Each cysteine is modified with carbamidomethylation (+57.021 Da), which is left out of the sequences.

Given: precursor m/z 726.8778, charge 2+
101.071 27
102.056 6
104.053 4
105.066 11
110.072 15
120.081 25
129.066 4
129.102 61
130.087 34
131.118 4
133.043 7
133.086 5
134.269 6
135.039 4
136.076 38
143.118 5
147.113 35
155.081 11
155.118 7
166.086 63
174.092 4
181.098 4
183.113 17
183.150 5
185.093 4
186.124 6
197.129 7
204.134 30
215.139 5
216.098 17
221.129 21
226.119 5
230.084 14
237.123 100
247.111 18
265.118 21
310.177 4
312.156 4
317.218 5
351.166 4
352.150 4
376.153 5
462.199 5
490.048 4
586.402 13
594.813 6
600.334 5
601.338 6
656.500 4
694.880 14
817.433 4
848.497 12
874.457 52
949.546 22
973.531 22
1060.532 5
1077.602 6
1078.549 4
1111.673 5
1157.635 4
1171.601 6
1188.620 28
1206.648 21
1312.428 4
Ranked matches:
1) VM(+15.99)EQTFDRLIGK: 0.99
Precursor error: -2.2 ppm; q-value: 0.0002; Organism: Mus musculus; Order not shown by the fragments: V1-M2, F6-D7, R8-L9
Ions assigned:
y1-H2O	129.102
y1	147.113
y1-NH3	130.087
y2	204.134
Q immonium	101.071
F immonium	120.081
y8	949.546
y10	1206.648
b2	247.111
b2-CH4SO	183.113
precursor-CH4SO²⁺	694.880
y5	586.402
y7	848.497
y9	1077.602
E immonium	102.056
y2-H2O	186.124
b3	376.153
y3	317.218
M immonium	104.053
b3-CH4SO	312.156

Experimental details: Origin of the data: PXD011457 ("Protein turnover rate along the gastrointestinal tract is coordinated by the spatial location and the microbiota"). The sample was taken from Mus musculus. The study measures protein turnover and expression of intestinal epithelial cell proteins in mice by in vivo stable isotope labelling over time. Five intestinal segments are compared, and germ-free mice are compared with conventionally raised mice. Protein digestion was performed with trypsin. The fragmentation method was HCD.